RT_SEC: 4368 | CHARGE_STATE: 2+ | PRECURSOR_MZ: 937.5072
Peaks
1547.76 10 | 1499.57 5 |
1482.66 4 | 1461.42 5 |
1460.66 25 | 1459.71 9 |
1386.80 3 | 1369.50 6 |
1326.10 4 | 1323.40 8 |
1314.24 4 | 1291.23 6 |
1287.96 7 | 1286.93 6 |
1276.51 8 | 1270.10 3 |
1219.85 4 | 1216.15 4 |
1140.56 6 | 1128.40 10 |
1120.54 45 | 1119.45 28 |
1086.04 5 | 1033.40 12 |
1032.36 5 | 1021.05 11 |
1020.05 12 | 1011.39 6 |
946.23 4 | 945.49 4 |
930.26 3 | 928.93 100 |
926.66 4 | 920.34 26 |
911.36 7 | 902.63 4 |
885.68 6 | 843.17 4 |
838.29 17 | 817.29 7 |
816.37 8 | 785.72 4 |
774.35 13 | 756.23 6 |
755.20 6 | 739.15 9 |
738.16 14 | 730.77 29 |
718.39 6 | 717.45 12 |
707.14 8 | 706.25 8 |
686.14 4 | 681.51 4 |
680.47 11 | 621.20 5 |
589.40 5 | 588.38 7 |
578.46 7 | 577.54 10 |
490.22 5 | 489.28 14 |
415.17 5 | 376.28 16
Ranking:
* QAQSPSGVSSEVEVLK[TMT6plex] (prob. 99%)
Mods: a TMT 6/10/11-plex tag on K16
Elemental formula: C77[13C]4H137N20[15N]O29
Monoisotopic mass: 1872.9996 Da
Precursor error: +0.2 ppm
Explained intensity: 32%
Neutral mass: 1873.000 Da
Order taken from the database: Q1-A2, P5-V8
Fragment ions:
y1 376.28
b4 415.17
y2 489.28
y2 13C 490.22
y3 588.38
y4 717.45
y4 13C 718.39
y12++ 730.77
b8-NH3 738.16
b8 755.20
y13++ 774.35
y5 816.37
y14++ 838.29
b10-H2O 911.36
y6 945.49
y7 1032.36
y8 1119.45
b12-NH3 1140.56
y12 1459.71

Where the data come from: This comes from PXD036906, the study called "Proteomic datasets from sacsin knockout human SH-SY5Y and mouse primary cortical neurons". Source organism: Mus musculus. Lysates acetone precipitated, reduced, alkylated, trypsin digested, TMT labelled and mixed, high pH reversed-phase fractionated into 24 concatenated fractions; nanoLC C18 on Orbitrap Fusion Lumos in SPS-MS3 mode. The proteins were cleaved with trypsin. Peptide fragmentation: CID. MS2 resolution: low (0.5 m/z tolerance).